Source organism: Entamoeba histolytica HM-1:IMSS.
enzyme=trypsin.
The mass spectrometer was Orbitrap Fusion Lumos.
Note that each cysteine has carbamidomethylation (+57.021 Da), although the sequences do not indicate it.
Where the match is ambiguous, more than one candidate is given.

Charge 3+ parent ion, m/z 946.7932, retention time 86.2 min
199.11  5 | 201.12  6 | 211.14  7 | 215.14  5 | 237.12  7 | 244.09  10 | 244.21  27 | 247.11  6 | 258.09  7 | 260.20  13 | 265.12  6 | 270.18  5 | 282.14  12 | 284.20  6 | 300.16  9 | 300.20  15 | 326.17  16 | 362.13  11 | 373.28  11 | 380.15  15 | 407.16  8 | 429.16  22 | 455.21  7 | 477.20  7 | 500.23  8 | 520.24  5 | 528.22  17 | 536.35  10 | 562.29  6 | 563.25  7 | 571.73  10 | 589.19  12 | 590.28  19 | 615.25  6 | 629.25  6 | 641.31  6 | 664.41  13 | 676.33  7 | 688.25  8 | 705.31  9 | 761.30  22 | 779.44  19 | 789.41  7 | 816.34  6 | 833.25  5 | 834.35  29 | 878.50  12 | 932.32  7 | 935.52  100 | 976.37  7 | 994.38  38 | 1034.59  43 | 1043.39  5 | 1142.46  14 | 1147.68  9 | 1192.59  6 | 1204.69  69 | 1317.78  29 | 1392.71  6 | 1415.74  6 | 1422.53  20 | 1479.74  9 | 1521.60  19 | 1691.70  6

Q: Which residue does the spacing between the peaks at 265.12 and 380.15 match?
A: That is a gap of 115.03, so it matches aspartate (D) (residue mass 115.03).

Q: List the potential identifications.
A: YTDPIDECPCGNVIGLVGVDQYLLK (0.99)

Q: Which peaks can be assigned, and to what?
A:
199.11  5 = n/a | 201.12  6 = n/a | 211.14  7 = internal PI | 215.14  5 = n/a | 237.12  7 = a2 | 244.09  10 = internal DQ | 244.21  27 = n/a | 247.11  6 = b2-H2O | 258.09  7 = internal CP | 260.20  13 = y2 | 265.12  6 = b2 | 270.18  5 = internal VIG | 282.14  12 = n/a | 284.20  6 = internal IGL | 300.16  9 = n/a | 300.20  15 = n/a | 326.17  16 = internal DPI | 362.13  11 = b3-H2O | 373.28  11 = y3 | 380.15  15 = b3 | 407.16  8 = internal DQY | 429.16  22 = internal PCGN | 455.21  7 = internal PIDE | 477.20  7 = b4 | 500.23  8 = n/a | 520.24  5 = internal DQYL | 528.22  17 = internal PCGNV | 536.35  10 = y4 | 562.29  6 = a5 | 563.25  7 = n/a | 571.73  10 = n/a | 589.19  12 = n/a | 590.28  19 = b5 | 615.25  6 = internal PIDEC | 629.25  6 = n/a | 641.31  6 = internal PCGNVI | 664.41  13 = y5 | 676.33  7 = n/a | 688.25  8 = n/a | 705.31  9 = b6 | 761.30  22 = n/a | 779.44  19 = y6 | 789.41  7 = n/a | 816.34  6 = b7-H2O | 833.25  5 = n/a | 834.35  29 = b7 | 878.50  12 = y7 | 932.32  7 = n/a | 935.52  100 = y8 | 976.37  7 = b8-H2O | 994.38  38 = b8 | 1034.59  43 = y9 | 1043.39  5 = n/a | 1142.46  14 = n/a | 1147.68  9 = y10 | 1192.59  6 = n/a | 1204.69  69 = y11 | 1317.78  29 = y12 | 1392.71  6 = n/a | 1415.74  6 = n/a | 1422.53  20 = b12 | 1479.74  9 = n/a | 1521.60  19 = b13 | 1691.70  6 = b15

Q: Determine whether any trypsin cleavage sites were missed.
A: There are none.